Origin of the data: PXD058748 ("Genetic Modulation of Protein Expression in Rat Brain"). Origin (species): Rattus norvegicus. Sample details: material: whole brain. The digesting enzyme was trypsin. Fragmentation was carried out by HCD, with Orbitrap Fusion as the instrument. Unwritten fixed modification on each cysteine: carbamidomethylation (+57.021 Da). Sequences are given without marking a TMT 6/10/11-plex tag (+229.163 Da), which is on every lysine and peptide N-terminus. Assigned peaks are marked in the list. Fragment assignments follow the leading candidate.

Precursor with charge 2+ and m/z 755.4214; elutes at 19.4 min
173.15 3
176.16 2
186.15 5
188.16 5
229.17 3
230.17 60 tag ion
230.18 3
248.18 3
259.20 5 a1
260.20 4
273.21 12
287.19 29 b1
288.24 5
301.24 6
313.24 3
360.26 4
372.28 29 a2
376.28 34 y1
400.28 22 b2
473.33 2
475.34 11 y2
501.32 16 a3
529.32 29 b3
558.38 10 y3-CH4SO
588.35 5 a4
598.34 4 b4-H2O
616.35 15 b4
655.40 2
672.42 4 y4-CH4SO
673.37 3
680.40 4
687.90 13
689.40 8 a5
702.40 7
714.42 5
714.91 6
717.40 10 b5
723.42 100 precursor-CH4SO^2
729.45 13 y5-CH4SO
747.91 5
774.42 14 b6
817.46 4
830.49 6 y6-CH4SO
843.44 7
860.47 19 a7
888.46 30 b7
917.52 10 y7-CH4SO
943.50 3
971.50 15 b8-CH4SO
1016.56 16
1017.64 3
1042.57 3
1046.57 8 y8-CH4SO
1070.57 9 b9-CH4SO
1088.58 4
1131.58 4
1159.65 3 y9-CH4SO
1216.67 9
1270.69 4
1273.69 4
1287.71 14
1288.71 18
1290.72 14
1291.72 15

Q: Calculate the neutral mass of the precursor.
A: A neutral mass of 1508.828 Da follows from (m/z − 1.00728) × 2.

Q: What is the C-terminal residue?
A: The residue is lysine (K).

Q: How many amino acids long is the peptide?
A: 10 amino acid residues.

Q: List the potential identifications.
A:
- GIESTGNM[Oxidation]VK [very high]

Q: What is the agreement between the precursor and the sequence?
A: Computed m/z 755.4210, giving +0.5 ppm error.

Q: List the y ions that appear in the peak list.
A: y1 and y2.

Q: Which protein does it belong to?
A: Filamin B (Flnb, A0A0G2JXT8), residues 263 to 272.

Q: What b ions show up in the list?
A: b1, b2, b3, b4, b5, b6 and b7.